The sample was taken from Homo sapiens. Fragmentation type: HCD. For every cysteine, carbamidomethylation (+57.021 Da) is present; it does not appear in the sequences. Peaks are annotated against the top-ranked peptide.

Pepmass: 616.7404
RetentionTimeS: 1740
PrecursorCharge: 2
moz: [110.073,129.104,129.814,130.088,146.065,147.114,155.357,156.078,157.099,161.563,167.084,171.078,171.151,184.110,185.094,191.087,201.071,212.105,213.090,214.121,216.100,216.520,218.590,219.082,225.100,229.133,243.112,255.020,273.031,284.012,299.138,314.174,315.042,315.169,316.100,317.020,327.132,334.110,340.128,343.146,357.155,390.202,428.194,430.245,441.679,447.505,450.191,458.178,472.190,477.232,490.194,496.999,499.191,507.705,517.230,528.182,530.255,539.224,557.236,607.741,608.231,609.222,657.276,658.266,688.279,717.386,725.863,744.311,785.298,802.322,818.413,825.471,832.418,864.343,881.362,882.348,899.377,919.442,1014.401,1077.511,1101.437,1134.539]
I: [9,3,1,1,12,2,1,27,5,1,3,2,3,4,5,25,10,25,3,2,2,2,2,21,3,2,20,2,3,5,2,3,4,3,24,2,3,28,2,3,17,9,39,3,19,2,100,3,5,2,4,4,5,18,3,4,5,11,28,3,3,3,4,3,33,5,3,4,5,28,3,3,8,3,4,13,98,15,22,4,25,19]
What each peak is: 110.07 -> imm(H) | 156.08 -> y1 | 184.11 -> internal PN-CO | 185.09 -> internal DP-CO | 191.09 -> a2 | 201.07 -> b2-H2O | 212.11 -> internal PN | 213.09 -> internal DP | 219.08 -> b2 | 225.10 -> y2-H2O | 243.11 -> y2 | 316.10 -> b3-H2O | 327.13 -> internal DPN | 334.11 -> b3 | 340.13 -> y3-NH3 | 343.15 -> internal PNM | 357.16 -> y3 | 428.19 -> y4 | 441.68 -> y8-NH3++ | 450.19 -> y8++ | 458.18 -> internal DPNM | 472.19 -> internal PNME | 499.19 -> y9-NH3++ | 507.71 -> y9++ | 528.18 -> b5-NH3 | 539.22 -> y5-H2O | 557.24 -> y5 | 607.74 -> prec-H2O++ | 608.23 -> prec-NH3++ | 657.28 -> internal PNMEAN | 688.28 -> y6 | 785.30 -> y7-NH3 | 802.32 -> y7 | 881.36 -> y8-H2O | 882.35 -> y8-NH3 | 899.38 -> y8 | 1014.40 -> y9 | 1101.44 -> y10
Assignment: MSDPNMEANSH, probability 99%
PTMs: none
Elemental formula: C47H73N15O20S2
Monoisotopic mass: 1231.4598 Da
Error: +5.2 ppm
Matched intensity: 80%
Species: Homo sapiens
Precursor neutral mass: 1231.466 Da
Stretches of unproven order: none